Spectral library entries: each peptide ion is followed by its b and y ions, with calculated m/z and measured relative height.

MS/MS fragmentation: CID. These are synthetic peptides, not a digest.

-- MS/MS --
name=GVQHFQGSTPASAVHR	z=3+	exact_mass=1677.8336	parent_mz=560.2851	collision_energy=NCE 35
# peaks
mz 175.119 intens 1.93 <y1>
mz 206.127 intens 0.73 <y3^2>
mz 285.145 intens 5.98 <b5^2>
mz 285.156 intens 5.98 <b3>
mz 285.161 intens 5.98 <y5^2>
mz 312.178 intens 6.35 <y2>
mz 320.680 intens 3.12 <y6^2>
mz 349.174 intens 2.17 <b6^2>
mz 369.206 intens 100.00 <y7^2>
mz 411.246 intens 15.66 <y3>
mz 419.730 intens 12.40 <y8^2>
mz 421.201 intens 3.07 <b8^2>
mz 422.215 intens 3.68 <b4>
mz 463.246 intens 24.82 <y9^2>
mz 471.725 intens 11.47 <b9^2>
mz 482.283 intens 12.77 <y4>
mz 491.757 intens 3.11 <y10^2>
mz 520.251 intens 2.77 <b10^2>
mz 569.283 intens 35.72 <b5>
mz 569.315 intens 35.72 <y5>
mz 599.286 intens 2.74 <b12^2>
mz 629.320 intens 9.61 <y12^2>
mz 634.805 intens 2.11 <b13^2>
mz 640.353 intens 15.42 <y6>
mz 684.339 intens 2.92 <b14^2>
mz 697.850 intens 16.33 <y13^2>
mz 737.405 intens 94.87 <y7>
mz 752.868 intens 15.15 <b15^2>
mz 754.363 intens 7.39 <b7>
mz 761.879 intens 5.94 <y14^2>
mz 811.413 intens 0.66 <y15^2>
mz 838.453 intens 4.56 <y8>
mz 841.395 intens 8.26 <b8>
mz 925.485 intens 6.43 <y9>
mz 942.443 intens 36.04 <b9>
mz 982.506 intens 1.35 <y10>
mz 1110.533 intens 2.05 <b11>
mz 1110.565 intens 2.05 <y11>
mz 1197.565 intens 0.21 <b12>
mz 1268.602 intens 0.28 <b13>
mz 1367.670 intens 0.34 <b14>

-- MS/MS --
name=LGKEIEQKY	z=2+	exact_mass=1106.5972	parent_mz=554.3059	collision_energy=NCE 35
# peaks
mz 171.113 intens 2.22 <b2>
mz 182.081 intens 14.60 <y1>
mz 214.629 intens 0.52 <b4^2>
mz 271.171 intens 0.26 <b5^2>
mz 284.142 intens 0.32 <y4^2>
mz 299.208 intens 19.23 <b3>
mz 310.176 intens 36.33 <y2>
mz 335.692 intens 1.30 <b6^2>
mz 340.684 intens 0.50 <y5^2>
mz 399.721 intens 4.86 <b7^2>
mz 405.206 intens 0.68 <y6^2>
mz 428.250 intens 61.08 <b4>
mz 438.235 intens 41.58 <y3>
mz 463.769 intens 71.58 <b8^2>
mz 469.253 intens 82.13 <y7^2>
mz 497.764 intens 84.86 <y8^2>
mz 541.334 intens 69.92 <b5>
mz 567.277 intens 22.79 <y4>
mz 670.377 intens 100.00 <b6>
mz 680.361 intens 51.03 <y5>
mz 798.436 intens 95.41 <b7>
mz 809.404 intens 60.45 <y6>
mz 926.531 intens 31.23 <b8>
mz 937.499 intens 6.53 <y7>
mz 994.520 intens 11.72 <y8>

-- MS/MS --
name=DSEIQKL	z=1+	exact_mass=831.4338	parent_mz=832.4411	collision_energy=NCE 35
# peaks
mz 260.197 intens 12.79 <y2>
mz 332.109 intens 42.11 <b3>
mz 388.255 intens 18.64 <y3>
mz 445.193 intens 52.59 <b4>
mz 501.340 intens 23.96 <y4>
mz 573.251 intens 35.30 <b5>
mz 630.382 intens 15.42 <y5>
mz 701.346 intens 32.23 <b6>
mz 717.414 intens 100.00 <y6>

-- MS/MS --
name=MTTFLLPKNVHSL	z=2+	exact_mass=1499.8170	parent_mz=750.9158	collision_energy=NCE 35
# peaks
mz 219.134 intens 0.58 <y2>
mz 233.095 intens 1.42 <b2>
mz 334.143 intens 1.26 <b3>
mz 356.193 intens 6.17 <y3>
mz 397.730 intens 1.09 <y7^2>
mz 454.272 intens 1.39 <y8^2>
mz 455.261 intens 1.57 <y4>
mz 481.212 intens 2.76 <b4>
mz 510.814 intens 1.97 <y9^2>
mz 569.304 intens 5.32 <y5>
mz 573.323 intens 0.73 <b10^2>
mz 584.348 intens 5.69 <y10^2>
mz 594.296 intens 16.56 <b5>
mz 634.872 intens 12.88 <y11^2>
mz 641.852 intens 53.91 <b11^2>
mz 685.368 intens 59.33 <b12^2>
mz 685.396 intens 59.33 <y12^2>
mz 697.399 intens 9.61 <y6>
mz 707.380 intens 15.67 <b6>
mz 794.452 intens 100.00 <y7>
mz 804.432 intens 0.82 <b7>
mz 907.536 intens 35.45 <y8>
mz 932.527 intens 0.76 <b8>
mz 1020.620 intens 12.46 <y9>
mz 1046.570 intens 2.02 <b9>
mz 1145.639 intens 18.29 <b10>
mz 1167.688 intens 3.57 <y10>
mz 1268.736 intens 2.51 <y11>
mz 1282.698 intens 2.91 <b11>
mz 1369.730 intens 0.30 <b12>
mz 1369.784 intens 0.30 <y12>

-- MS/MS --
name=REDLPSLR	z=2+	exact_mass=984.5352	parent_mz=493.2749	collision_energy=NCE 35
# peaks
mz 175.119 intens 12.81 <y1>
mz 236.648 intens 0.17 <y4^2>
mz 286.151 intens 5.21 <b2>
mz 288.203 intens 1.52 <y2>
mz 293.190 intens 0.07 <y5^2>
mz 306.161 intens 0.45 <b5^2>
mz 349.677 intens 0.70 <b6^2>
mz 375.235 intens 0.52 <y3>
mz 401.178 intens 87.40 <b3>
mz 406.219 intens 0.17 <b7^2>
mz 415.224 intens 0.12 <y7^2>
mz 472.288 intens 11.01 <y4>
mz 514.262 intens 11.82 <b4>
mz 585.372 intens 100.00 <y5>
mz 611.315 intens 0.72 <b5>
mz 698.347 intens 9.39 <b6>
mz 700.399 intens 8.17 <y6>
mz 811.431 intens 21.80 <b7>
mz 829.441 intens 10.03 <y7>

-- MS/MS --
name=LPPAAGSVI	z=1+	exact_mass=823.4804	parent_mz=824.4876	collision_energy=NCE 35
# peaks
mz 231.170 intens 0.05 <y2>
mz 308.197 intens 0.53 <b3>
mz 375.224 intens 0.17 <y4>
mz 379.234 intens 4.79 <b4>
mz 446.261 intens 1.38 <y5>
mz 450.271 intens 8.03 <b5>
mz 507.293 intens 5.66 <b6>
mz 517.298 intens 0.15 <y6>
mz 594.325 intens 13.56 <b7>
mz 614.351 intens 16.91 <y7>
mz 693.393 intens 100.00 <b8>
mz 711.404 intens 17.92 <y8>

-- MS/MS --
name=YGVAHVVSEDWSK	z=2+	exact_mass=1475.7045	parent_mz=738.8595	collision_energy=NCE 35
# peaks
mz 221.092 intens 4.75 <b2>
mz 234.145 intens 3.23 <y2>
mz 320.160 intens 7.77 <b3>
mz 376.167 intens 0.22 <y6^2>
mz 391.198 intens 3.12 <b4>
mz 407.216 intens 3.48 <b8^2>
mz 420.224 intens 33.96 <y3>
mz 471.738 intens 0.43 <b9^2>
mz 528.257 intens 27.37 <b5>
mz 529.251 intens 5.47 <b10^2>
mz 535.251 intens 16.91 <y4>
mz 543.764 intens 20.73 <y9^2>
mz 579.283 intens 24.33 <y10^2>
mz 622.291 intens 3.80 <b11^2>
mz 627.325 intens 64.50 <b6>
mz 657.328 intens 14.71 <y12^2>
mz 664.294 intens 7.67 <y5>
mz 665.807 intens 5.66 <b12^2>
mz 726.393 intens 35.50 <b7>
mz 751.326 intens 39.45 <y6>
mz 813.425 intens 4.48 <b8>
mz 850.394 intens 100.00 <y7>
mz 942.468 intens 14.00 <b9>
mz 949.463 intens 63.72 <y8>
mz 1057.495 intens 70.46 <b10>
mz 1086.521 intens 49.78 <y9>
mz 1157.559 intens 17.60 <y10>
mz 1243.574 intens 14.20 <b11>
mz 1256.627 intens 0.60 <y11>
mz 1313.648 intens 0.58 <y12>
mz 1330.606 intens 9.37 <b12>